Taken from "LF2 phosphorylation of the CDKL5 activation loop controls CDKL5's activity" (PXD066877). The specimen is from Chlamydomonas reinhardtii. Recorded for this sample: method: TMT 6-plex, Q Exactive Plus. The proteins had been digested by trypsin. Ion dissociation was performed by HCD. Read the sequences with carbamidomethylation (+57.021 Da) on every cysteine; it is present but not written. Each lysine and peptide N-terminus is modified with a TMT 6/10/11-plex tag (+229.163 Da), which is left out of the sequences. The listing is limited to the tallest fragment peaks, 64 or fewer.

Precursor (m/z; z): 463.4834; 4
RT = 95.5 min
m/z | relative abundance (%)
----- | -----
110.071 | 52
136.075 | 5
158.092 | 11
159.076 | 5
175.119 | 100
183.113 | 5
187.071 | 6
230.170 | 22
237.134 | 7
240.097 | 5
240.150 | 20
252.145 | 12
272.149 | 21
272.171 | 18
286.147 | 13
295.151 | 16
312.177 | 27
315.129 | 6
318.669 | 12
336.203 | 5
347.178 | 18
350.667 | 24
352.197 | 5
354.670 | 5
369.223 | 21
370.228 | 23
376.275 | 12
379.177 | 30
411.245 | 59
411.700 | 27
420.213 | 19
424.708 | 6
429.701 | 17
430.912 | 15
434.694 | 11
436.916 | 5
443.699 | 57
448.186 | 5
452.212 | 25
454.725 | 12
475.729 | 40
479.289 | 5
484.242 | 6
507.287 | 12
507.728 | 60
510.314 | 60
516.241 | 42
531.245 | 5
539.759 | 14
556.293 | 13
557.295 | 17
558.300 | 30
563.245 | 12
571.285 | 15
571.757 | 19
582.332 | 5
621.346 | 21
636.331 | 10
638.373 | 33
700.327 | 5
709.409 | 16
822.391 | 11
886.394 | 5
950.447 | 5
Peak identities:
175.119: y1 +R
312.177: y2 +H
411.245: y3 +V
510.314: y4 +V
638.373: y5 +Q
709.409: y6 +A
571.285: b3 +GM[Oxidation]H
286.147: b3(2+)
700.327: b4 +E
350.667: b4(2+)
379.177: b5(2+) +G
886.394: b6 +E
443.699: b6(2+)
507.728: b7(2+) +Q
571.757: b8(2+) +Q
158.092: y1-NH3
295.151: y2-NH3
621.346: y5-NH3
370.228: b2-CH4SO
507.287: b3-CH4SO
636.331: b4-CH4SO
822.391: b6-CH4SO
434.694: b6-H2O(2+)
950.447: b7-CH4SO
563.245: b8-NH3(2+)
159.076: internal EG-CO
187.071: internal EG
237.134: internal VH
315.129: internal GEQ
336.203: internal VVH
110.071: imm. H
230.170: cleaved tag
What it could be:
* GM[Oxidation]HEGEQQAQVVHR | 0.75
* GMH[Oxidation]EGEQQAQVVHR | 0.20
Source protein: CBS domain-containing protein (CHLRE_11g467541v5, A0A2K3D779); Position in protein: 232-245; Protein's organism: Chlamydomonas reinhardtii; Measured neutral mass: 1849.904 Da